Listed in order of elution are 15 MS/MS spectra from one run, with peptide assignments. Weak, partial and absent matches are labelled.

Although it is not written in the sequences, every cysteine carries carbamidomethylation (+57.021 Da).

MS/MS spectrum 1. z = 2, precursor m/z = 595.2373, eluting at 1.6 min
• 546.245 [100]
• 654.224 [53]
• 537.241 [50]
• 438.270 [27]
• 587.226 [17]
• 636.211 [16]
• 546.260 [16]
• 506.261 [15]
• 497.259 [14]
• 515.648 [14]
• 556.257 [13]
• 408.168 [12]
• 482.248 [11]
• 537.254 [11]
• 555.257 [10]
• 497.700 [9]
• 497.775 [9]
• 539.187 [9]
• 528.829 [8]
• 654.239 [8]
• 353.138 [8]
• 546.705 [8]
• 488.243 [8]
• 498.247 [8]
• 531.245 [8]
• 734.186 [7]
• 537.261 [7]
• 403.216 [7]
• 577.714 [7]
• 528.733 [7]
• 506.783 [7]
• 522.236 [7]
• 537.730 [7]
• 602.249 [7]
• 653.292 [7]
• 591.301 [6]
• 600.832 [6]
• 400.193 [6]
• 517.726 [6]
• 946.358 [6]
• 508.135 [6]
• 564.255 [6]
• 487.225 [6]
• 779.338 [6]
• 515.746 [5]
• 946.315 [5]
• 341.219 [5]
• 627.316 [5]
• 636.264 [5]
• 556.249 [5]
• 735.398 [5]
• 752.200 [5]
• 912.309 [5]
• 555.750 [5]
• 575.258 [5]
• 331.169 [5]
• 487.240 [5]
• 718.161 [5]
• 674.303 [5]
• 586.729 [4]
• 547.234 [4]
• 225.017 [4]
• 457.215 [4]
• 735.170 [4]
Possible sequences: {"SRSS[+79.9663]SS[+79.9663]PPPK": 0.55, "SRS[+79.9663]SSS[+79.9663]PPPK": 0.20, "S[+79.9663]RSSSS[+79.9663]PPPK": 0.15, "SRSSS[+79.9663]S[+79.9663]PPPK": 0.05}
The fragments leave the site open.
Fragment assignments under the best match: {"331.169": "b3", "341.219": "y3", "400.193": "b4-H3PO4", "438.270": "y4", "487.225": "b5-H3PO4", "546.245": "p-H3PO4 2+", "586.729": "p-NH3 2+", "654.224": "b6-H3PO4", "674.303": "y6-H2O", "734.186": "b6-H2O", "735.170": "b6-NH3", "752.200": "b6", "946.315": "b8"}

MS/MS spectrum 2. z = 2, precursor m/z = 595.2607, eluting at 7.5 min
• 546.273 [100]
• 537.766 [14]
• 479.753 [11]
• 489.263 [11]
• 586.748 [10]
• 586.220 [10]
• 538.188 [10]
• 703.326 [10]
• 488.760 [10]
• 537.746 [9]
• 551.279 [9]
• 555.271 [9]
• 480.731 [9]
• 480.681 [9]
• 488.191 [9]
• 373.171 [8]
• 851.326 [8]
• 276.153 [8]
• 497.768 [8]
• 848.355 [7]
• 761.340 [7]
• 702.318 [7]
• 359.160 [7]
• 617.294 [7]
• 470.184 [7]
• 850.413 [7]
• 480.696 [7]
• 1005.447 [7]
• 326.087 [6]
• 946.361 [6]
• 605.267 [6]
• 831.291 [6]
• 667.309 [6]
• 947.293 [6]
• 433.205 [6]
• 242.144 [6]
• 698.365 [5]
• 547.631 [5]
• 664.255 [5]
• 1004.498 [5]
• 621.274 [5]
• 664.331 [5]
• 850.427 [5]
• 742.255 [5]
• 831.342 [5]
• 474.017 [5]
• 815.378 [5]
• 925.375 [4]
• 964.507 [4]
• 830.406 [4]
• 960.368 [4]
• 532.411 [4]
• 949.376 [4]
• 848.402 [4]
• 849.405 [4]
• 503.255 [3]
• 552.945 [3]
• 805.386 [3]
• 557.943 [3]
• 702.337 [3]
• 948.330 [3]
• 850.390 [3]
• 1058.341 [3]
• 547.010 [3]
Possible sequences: {"DKDEKYS[+79.9663]PK": 0.90, "DKDEKY[+79.9663]SPK": 0.10}
The fragments leave the site open.
Error: +0.4 ppm
Cleavages seen: 4 of 8
Fragment assignments under the best match: {"359.160": "b3", "373.171": "int(KDE)", "470.184": "b4-H2O", "488.191": "b4", "488.760": "y8-H3PO4 2+", "489.263": "y8-H3PO4 2+ isotope", "537.746": "y8 2+", "546.273": "p-H3PO4 2+", "586.748": "p-NH3 2+", "702.318": "y5", "761.340": "b6-H2O", "848.402": "y7-H3PO4", "849.405": "y7-H3PO4 isotope", "946.361": "b7"}

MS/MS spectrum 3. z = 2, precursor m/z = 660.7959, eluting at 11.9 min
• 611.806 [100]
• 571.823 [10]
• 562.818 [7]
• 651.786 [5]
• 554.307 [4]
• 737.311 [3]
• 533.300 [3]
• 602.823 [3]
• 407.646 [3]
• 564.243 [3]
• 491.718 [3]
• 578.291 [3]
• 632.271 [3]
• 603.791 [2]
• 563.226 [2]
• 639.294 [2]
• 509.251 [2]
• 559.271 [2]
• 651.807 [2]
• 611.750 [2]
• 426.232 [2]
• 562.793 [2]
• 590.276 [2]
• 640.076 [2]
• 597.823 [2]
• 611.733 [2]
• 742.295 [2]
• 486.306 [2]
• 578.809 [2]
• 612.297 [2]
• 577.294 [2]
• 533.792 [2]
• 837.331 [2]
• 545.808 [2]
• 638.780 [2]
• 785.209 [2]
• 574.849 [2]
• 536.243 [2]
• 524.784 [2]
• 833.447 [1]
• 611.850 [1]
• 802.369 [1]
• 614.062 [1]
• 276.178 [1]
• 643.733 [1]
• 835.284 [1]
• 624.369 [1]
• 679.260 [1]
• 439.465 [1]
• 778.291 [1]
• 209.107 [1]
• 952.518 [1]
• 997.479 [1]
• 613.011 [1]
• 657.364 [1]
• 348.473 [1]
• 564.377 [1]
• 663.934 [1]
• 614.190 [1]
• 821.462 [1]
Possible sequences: {"S[+79.9663]RSRTS[+79.9663]PITR": 0.70, "S[+79.9663]RS[+79.9663]RTSPITR": 0.10, "S[+79.9663]RSRT[+79.9663]SPITR": 0.05, "anything else": 0.15}
The fragments leave the site open.
Fragment assignments under the best match: {"486.306": "y4", "577.294": "y9 2+", "611.806": "p-H3PO4 2+", "651.786": "p-H2O 2+", "737.311": "b6-H3PO4", "835.284": "b6", "997.479": "y8"}

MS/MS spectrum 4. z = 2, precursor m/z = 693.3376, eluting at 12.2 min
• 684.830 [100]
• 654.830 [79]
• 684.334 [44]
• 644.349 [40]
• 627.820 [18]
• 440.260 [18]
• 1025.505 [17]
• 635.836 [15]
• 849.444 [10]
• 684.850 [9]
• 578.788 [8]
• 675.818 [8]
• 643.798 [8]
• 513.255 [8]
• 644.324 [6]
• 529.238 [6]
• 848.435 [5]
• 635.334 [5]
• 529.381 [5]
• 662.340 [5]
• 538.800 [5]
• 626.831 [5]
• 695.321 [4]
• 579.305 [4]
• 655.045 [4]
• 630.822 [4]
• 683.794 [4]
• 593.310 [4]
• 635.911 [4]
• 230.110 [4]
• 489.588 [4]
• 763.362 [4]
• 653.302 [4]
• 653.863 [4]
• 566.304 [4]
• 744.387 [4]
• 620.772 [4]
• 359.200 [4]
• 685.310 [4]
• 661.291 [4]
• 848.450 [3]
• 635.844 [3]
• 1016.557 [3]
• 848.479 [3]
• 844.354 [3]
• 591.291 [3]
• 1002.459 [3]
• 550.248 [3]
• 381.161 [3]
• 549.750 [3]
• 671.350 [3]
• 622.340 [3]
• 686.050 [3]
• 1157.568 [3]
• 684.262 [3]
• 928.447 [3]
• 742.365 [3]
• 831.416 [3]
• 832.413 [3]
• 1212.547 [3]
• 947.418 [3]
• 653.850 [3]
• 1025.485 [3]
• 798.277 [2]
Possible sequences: {"QTPPARQS[+79.9663]PPAR": 0.60, "anything else": 0.40}
Fragment assignments: {"230.110": "b2", "440.260": "y4", "578.788": "y10 2+", "644.349": "p-H3PO4 2+", "684.334": "p-H2O 2+", "684.830": "p-NH3 2+", "848.435": "b8-H3PO4"}

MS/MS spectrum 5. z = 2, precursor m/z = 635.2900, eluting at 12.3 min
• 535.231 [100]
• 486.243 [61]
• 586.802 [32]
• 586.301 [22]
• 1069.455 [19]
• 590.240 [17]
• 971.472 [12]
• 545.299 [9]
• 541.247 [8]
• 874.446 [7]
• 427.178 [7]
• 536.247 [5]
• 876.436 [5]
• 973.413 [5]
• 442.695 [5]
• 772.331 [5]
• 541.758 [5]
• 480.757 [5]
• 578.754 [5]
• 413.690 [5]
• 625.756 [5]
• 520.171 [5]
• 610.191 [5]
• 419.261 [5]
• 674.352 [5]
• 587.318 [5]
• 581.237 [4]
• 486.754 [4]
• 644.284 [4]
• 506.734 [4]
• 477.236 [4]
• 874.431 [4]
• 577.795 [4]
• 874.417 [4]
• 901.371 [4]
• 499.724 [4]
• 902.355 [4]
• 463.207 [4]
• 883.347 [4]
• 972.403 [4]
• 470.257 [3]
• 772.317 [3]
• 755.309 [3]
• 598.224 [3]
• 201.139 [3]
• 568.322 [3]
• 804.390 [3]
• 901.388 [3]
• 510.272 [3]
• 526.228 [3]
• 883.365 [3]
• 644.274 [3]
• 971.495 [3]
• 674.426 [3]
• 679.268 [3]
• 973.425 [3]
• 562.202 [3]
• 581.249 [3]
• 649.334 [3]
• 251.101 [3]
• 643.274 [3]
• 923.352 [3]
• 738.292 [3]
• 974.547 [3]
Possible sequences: {"SLPAEEGS[+79.9663]SGKK": 0.90, "SLPAEEGSS[+79.9663]GKK": 0.05}
The fragments leave the site open.
Error: +0.4 ppm
Cleavages seen: 6 of 11
Fragment assignments under the best match: {"419.261": "y4", "486.243": "y10-H3PO4 2+", "526.228": "y10-H2O 2+", "535.231": "y10 2+", "545.299": "y6-H3PO4", "586.301": "p-H3PO4 2+", "586.802": "p-H3PO4 2+ isotope", "643.274": "y6", "674.352": "y7-H3PO4", "772.317": "y7", "874.431": "y9-H3PO4", "883.347": "y8-H2O", "901.371": "y8", "971.472": "y10-H3PO4", "972.403": "y9", "1069.455": "y10"}

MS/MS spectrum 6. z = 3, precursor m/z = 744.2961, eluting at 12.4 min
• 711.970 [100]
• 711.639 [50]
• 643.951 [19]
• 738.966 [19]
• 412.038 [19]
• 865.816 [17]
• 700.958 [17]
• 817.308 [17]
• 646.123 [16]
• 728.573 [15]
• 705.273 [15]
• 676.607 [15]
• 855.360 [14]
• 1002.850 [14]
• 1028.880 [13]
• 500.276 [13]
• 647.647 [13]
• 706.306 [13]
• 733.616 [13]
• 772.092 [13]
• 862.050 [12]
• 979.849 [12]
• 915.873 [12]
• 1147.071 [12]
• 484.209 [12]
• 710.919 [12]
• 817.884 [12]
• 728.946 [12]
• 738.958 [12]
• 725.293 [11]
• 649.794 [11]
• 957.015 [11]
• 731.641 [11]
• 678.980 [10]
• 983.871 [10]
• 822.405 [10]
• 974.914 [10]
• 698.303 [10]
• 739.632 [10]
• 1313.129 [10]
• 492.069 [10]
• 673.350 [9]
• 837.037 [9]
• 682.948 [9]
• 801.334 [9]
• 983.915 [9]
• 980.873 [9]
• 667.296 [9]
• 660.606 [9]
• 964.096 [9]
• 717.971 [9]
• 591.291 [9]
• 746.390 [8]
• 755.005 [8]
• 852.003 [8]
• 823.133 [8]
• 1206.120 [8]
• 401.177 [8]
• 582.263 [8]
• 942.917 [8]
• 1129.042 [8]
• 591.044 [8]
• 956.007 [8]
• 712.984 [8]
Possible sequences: {"GQSQTSPDHRS[+79.9663]DTSS[+79.9663]PEVR": 0.35, "GQSQTS[+79.9663]PDHRSDTSS[+79.9663]PEVR": 0.25, "GQSQT[+79.9663]SPDHRSDTSS[+79.9663]PEVR": 0.05, "GQSQTSPDHRS[+79.9663]DTS[+79.9663]SPEVR": 0.05, "anything else": 0.30}
The fragments leave the site open.
Fragment assignments under the best match: {"401.177": "b4", "484.209": "b5-H2O", "500.276": "y4", "582.263": "b11-H3PO4 2+", "711.639": "p-H3PO4 3+", "711.970": "p-H3PO4 3+ isotope", "801.334": "b8", "817.308": "b15-H3PO4 2+", "855.360": "y7", "1028.880": "b18 2+"}

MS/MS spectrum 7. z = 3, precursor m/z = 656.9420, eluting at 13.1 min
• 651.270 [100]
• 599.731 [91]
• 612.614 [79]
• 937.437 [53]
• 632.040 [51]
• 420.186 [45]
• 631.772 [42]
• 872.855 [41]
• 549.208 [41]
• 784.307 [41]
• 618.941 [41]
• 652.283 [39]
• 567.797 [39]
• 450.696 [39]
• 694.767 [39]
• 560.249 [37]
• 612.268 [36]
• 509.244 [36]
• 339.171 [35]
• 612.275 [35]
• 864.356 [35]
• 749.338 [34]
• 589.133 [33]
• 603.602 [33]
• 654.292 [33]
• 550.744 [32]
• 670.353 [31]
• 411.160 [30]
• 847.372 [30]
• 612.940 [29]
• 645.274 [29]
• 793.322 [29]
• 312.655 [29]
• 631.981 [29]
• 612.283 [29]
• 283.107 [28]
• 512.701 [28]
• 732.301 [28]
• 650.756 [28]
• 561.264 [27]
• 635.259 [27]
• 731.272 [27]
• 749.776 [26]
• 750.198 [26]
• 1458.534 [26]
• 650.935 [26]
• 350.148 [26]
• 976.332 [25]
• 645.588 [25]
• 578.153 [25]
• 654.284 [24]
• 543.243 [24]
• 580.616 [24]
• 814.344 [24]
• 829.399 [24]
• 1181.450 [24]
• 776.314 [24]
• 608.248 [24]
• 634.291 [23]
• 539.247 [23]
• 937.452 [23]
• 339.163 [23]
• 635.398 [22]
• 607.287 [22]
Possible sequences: {"QPASAQSTPSTT[+79.9663]PHSS[+79.9663]PK": 0.50, "QPASAQSTPS[+79.9663]TTPHSS[+79.9663]PK": 0.15, "QPASAQSTPSTT[+79.9663]PHS[+79.9663]SPK": 0.10, "QPASAQSTPST[+79.9663]TPHSS[+79.9663]PK": 0.10, "anything else": 0.15}
The fragments leave the site open.
Fragment assignments under the best match: {"411.160": "y3", "550.744": "y10-H3PO4 2+", "599.731": "y10 2+", "635.259": "y5", "650.935": "p-H2O 3+", "651.270": "p-NH3 3+", "732.301": "y6", "784.307": "y14-H2O 2+", "793.322": "y14 2+", "814.344": "b16-H3PO4 2+", "937.437": "b10-H2O", "1181.450": "y10-NH3"}

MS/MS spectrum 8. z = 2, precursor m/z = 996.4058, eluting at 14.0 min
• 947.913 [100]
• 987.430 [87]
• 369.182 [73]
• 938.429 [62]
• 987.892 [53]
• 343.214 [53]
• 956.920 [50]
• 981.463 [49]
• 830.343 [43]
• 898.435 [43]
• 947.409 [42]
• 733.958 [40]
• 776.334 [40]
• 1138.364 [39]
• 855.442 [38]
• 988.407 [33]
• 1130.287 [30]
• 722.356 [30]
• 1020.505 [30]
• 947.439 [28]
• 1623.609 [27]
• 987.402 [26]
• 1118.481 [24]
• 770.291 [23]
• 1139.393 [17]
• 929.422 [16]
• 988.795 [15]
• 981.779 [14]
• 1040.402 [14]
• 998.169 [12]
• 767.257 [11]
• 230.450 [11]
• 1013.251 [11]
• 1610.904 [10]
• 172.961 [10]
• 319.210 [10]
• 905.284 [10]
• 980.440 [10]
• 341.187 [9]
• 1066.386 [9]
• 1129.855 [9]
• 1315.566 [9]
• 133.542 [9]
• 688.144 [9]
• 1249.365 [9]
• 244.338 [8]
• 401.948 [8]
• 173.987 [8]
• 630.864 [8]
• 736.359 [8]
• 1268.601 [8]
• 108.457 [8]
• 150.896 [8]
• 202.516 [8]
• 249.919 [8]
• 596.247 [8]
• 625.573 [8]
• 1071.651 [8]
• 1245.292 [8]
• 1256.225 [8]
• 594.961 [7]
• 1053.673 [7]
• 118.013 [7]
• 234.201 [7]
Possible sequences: {"RPDHSGGS[+79.9663]PS[+79.9663]PPTSEPAR": 0.45, "RPDHSGGS[+79.9663]PSPPTS[+79.9663]EPAR": 0.05, "anything else": 0.50}
The fragments leave the site open.
Fragment assignments under the best match: {"369.182": "b3", "776.334": "b8-H3PO4", "947.409": "p-H3PO4 2+", "987.892": "p-NH3 2+", "1020.505": "y10-H3PO4", "1118.481": "y10", "1138.364": "b10", "1623.609": "y15"}

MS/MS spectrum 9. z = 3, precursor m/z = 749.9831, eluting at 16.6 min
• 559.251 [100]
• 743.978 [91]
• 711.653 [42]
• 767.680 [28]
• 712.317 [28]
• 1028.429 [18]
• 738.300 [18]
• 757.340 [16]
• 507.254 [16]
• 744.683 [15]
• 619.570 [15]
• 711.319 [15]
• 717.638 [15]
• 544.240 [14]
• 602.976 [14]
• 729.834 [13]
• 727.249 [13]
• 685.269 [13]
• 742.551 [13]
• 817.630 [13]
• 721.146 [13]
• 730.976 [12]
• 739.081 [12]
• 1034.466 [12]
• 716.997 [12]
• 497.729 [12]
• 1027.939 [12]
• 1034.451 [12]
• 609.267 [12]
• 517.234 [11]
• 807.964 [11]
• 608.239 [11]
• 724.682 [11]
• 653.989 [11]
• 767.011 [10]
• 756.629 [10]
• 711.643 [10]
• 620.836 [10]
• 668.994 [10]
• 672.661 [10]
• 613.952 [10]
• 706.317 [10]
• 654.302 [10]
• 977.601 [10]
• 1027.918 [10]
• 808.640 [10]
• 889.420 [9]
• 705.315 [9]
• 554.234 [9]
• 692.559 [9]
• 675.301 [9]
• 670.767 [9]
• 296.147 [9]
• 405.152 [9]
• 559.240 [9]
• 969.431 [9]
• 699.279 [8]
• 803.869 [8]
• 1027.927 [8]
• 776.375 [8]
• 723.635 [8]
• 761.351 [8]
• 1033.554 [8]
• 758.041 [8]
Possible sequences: {"GHTDTEGRPPS[+79.9663]PPPTST[+79.9663]PEK": 0.20, "GHTDTEGRPPS[+79.9663]PPPTS[+79.9663]TPEK": 0.15, "GHTDTEGRPPS[+79.9663]PPPT[+79.9663]STPEK": 0.10, "anything else": 0.55}
The fragments leave the site open.
Fragment assignments under the best match: {"517.234": "y9 2+", "559.251": "b11-H3PO4 2+", "608.239": "b11 2+", "730.976": "y19 3+", "743.978": "p-H2O 3+"}

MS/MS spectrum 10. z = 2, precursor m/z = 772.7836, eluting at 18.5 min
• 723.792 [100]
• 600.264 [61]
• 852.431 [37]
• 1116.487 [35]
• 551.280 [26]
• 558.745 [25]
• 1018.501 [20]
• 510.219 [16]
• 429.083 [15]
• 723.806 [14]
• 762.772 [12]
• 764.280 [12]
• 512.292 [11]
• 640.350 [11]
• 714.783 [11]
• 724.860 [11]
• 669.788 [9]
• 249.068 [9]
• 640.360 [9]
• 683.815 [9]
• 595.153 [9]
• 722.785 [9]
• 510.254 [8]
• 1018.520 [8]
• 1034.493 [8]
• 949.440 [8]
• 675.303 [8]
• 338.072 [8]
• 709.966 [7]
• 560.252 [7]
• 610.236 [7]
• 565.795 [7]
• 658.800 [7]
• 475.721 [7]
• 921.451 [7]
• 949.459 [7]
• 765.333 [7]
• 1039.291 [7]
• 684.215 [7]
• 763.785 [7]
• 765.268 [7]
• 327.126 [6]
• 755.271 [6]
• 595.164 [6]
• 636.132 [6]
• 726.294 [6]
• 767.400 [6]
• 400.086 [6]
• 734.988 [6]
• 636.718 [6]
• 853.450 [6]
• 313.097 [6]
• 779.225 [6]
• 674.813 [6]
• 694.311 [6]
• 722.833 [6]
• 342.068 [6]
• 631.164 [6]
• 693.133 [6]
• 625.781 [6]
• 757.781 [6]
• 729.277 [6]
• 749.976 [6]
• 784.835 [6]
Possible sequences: {"SCT[+79.9663]PS[+79.9663]PDQISHR": 0.90, "S[+79.9663]CTPS[+79.9663]PDQISHR": 0.10}
The fragments leave the site open.
Error: -0.1 ppm
Cleavages seen: 5 of 11
Fragment assignments under the best match: {"429.083": "b3", "510.219": "y8 2+", "512.292": "y4", "558.745": "y9 2+", "595.153": "b5-H3PO4", "600.264": "y10-H3PO4 2+", "640.350": "y5", "693.133": "b5", "723.792": "p-H3PO4 2+", "852.431": "y7", "921.451": "y8-H3PO4", "1018.501": "y9-H3PO4", "1116.487": "y9"}

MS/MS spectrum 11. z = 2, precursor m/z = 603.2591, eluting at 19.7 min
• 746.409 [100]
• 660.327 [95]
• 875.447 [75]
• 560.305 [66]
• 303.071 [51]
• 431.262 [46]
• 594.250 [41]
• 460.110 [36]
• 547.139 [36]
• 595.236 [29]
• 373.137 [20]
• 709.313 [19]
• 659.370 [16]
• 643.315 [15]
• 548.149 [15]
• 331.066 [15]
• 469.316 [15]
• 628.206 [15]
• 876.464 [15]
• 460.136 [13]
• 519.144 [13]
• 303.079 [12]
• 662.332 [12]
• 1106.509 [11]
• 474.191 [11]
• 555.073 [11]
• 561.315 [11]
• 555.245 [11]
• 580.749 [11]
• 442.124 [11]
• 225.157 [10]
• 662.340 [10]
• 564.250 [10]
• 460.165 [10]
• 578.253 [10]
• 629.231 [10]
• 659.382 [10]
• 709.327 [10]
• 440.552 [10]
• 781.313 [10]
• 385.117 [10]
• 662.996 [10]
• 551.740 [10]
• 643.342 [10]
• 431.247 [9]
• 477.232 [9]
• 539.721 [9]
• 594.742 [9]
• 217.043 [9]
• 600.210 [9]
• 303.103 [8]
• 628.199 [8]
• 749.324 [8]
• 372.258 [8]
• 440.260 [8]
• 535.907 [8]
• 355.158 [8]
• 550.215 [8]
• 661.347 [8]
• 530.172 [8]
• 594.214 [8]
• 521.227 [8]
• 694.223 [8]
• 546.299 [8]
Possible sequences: {"SY[+79.9663]ESVEGNIK": 0.98}
Error: +1.9 ppm
Cleavages seen: 5 of 9
Fragment assignments: {"303.071": "a2", "331.066": "b2", "431.262": "y4", "460.110": "b3", "547.139": "b4", "560.305": "y5", "594.250": "p-H2O 2+", "594.742": "p-NH3 2+", "628.199": "b5-H2O", "659.370": "y6", "746.409": "y7", "875.447": "y8"}

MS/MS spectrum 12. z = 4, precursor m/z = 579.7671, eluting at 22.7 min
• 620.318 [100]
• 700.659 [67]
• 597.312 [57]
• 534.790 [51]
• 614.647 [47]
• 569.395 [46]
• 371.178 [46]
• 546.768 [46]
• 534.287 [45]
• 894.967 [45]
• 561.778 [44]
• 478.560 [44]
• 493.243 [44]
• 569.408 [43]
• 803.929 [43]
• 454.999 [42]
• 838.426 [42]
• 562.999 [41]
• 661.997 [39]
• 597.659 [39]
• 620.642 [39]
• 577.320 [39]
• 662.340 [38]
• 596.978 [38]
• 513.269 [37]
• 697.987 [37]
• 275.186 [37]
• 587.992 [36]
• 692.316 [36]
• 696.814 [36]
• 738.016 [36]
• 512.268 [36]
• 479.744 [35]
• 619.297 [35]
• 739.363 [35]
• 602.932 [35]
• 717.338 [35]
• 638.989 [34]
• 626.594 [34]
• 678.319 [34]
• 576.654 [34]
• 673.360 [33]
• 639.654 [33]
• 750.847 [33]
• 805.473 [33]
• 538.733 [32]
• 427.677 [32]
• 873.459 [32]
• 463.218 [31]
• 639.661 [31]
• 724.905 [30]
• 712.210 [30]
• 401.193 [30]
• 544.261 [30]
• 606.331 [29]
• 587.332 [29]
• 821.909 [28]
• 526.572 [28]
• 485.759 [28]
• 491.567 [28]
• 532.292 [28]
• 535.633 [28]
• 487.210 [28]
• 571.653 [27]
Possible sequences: {"SESGS[+79.9663]PSAGGHSKPPHS[+79.9663]PLVLK": 0.40, "S[+79.9663]ESGSPSAGGHSKPPHS[+79.9663]PLVLK": 0.20, "SESGSPS[+79.9663]AGGHSKPPHS[+79.9663]PLVLK": 0.15, "SES[+79.9663]GSPSAGGHSKPPHS[+79.9663]PLVLK": 0.05, "anything else": 0.20}
The fragments leave the site open.
Fragment assignments under the best match: {"485.759": "y8 2+", "534.287": "y9 2+", "534.790": "y9 2+ isotope", "569.408": "y5", "596.978": "y17 3+", "597.312": "y17 3+ isotope", "700.659": "y20 3+", "712.210": "b7", "873.459": "y7", "894.967": "y17 2+"}

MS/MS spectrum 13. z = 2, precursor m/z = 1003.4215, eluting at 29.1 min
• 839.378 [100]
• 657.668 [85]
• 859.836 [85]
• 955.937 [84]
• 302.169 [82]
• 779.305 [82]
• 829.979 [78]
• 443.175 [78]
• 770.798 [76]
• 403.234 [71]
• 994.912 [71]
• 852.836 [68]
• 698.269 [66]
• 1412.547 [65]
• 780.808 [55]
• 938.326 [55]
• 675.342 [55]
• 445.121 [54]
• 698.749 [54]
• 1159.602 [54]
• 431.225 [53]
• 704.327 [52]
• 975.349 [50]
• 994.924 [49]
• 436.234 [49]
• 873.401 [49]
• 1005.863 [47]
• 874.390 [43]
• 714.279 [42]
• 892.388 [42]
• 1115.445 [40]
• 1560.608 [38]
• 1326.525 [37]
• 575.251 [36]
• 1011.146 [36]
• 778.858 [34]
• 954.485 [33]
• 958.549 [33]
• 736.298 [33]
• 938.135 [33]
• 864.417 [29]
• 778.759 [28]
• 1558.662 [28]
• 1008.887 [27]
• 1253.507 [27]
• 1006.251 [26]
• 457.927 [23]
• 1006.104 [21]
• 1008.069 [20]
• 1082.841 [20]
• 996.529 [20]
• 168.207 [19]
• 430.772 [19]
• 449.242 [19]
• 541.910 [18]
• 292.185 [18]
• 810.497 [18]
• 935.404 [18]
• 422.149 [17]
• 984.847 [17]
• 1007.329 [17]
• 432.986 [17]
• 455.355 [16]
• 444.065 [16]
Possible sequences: {"ITSFPESEGY[+79.9663]SYETSTK": 0.70, "ITSFPESEGYSY[+79.9663]ETSTK": 0.15, "anything else": 0.15}
The fragments leave the site open.
Fragment assignments under the best match: {"302.169": "b3", "431.225": "b4-H2O", "436.234": "y4", "443.175": "int(PESE)", "449.242": "b4", "675.342": "b6", "770.798": "y13-NH3 2+", "779.305": "y13 2+", "852.836": "y14 2+", "873.401": "b8-H2O", "994.912": "p-NH3 2+", "1115.445": "y9"}

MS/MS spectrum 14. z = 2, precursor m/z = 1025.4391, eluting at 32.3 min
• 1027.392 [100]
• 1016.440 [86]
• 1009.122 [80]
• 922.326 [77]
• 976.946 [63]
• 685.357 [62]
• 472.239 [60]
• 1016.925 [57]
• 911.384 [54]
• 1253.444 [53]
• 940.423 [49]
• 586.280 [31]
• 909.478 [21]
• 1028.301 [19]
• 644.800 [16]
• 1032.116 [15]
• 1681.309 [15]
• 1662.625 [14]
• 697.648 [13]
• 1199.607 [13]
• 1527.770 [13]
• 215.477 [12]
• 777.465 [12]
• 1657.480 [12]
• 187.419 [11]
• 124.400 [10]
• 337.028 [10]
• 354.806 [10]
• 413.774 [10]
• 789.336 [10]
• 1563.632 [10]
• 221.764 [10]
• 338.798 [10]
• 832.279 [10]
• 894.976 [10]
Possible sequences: {"AASIENVLQDSS[+79.9663]PEHCGR": 0.60, "AASIENVLQDS[+79.9663]SPEHCGR": 0.30}
The fragments leave the site open.
Fragment assignments under the best match: {"472.239": "b5", "586.280": "b6", "685.357": "b7", "909.478": "b9-NH3", "911.384": "y8-H3PO4", "922.326": "y7", "1016.440": "p-H2O 2+", "1016.925": "p-NH3 2+"}

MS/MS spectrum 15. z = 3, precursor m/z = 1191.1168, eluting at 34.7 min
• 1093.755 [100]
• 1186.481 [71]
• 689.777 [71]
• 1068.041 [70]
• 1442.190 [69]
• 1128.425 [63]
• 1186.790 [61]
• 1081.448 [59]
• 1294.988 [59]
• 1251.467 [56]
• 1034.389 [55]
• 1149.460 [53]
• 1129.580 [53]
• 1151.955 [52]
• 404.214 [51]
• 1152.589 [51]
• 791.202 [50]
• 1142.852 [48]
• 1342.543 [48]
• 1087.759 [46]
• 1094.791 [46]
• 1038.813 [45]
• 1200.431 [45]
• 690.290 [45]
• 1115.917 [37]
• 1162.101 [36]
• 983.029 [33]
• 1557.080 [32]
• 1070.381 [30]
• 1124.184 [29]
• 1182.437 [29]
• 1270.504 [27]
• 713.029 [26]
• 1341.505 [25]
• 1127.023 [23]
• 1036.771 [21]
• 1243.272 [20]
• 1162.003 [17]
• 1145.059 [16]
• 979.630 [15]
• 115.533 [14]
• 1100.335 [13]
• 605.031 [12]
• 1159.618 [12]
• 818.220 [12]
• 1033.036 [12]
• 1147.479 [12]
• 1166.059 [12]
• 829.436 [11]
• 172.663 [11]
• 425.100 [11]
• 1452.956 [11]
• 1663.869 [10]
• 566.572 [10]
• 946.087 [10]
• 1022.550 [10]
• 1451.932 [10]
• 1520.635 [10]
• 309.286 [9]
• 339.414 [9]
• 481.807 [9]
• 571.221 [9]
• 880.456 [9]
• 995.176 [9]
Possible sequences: {"[+42.0106]-SYPADDYESEAAYDPYAY[+79.9663]PSDYDM[+15.9949]HTGDPK": 0.35, "[+42.0106]-SYPADDYESEAAYDPY[+79.9663]AYPSDYDM[+15.9949]HTGDPK": 0.20, "anything else": 0.45}
The fragments leave the site open.
Fragment assignments under the best match: {"689.777": "y12 2+", "1034.389": "y17 2+", "1070.381": "b9", "1115.917": "y18 2+", "1251.467": "y21 2+", "1294.988": "y22 2+", "1341.505": "b12"}

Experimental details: This one is from Homo sapiens. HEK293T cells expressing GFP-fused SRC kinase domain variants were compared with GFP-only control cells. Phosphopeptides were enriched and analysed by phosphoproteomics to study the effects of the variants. Sample details: strain: HEK293T; material: cell lysate; extract: TiO2 phosphopeptide enrichment. Protease used: trypsin.